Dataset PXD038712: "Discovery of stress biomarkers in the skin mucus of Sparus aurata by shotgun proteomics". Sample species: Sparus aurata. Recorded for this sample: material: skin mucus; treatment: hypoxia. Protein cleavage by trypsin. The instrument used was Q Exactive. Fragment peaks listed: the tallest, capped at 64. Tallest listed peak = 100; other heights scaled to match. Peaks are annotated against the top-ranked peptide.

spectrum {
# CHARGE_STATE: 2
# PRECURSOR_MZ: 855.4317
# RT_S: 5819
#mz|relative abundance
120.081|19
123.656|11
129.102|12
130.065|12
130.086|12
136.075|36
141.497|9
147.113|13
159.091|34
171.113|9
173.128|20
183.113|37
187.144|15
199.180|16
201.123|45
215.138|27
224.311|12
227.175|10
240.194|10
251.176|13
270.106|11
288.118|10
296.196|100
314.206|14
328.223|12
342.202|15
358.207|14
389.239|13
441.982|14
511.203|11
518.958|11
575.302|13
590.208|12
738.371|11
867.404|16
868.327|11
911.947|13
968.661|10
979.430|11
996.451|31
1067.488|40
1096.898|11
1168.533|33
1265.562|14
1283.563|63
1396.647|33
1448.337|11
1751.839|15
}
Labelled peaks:
147.11	y1
389.24	y3
575.30	y5
867.40	y7
996.45	y8
1067.49	y9
1168.53	y10
1283.56	y11
1396.65	y12
201.12	b2
314.21	b3
129.10	y1-H2O
130.09	y1-NH3
979.43	y8-NH3
1265.56	y11-H2O
183.11	b2-H2O
296.20	b3-H2O
173.13	a2
187.14	int(TL-CO)
199.18	int(LL-CO)
215.14	int(TL)
227.18	int(LL)
270.11	int(DTA-H2O)
288.12	int(DTA)
328.22	int(TLL)
342.20	int(LLD)
136.08	Imm-Y
Best candidate: VTLLDTAEYEGEIEK
Chance of being right: 99%
Modifications: none | Taxon: Sparus aurata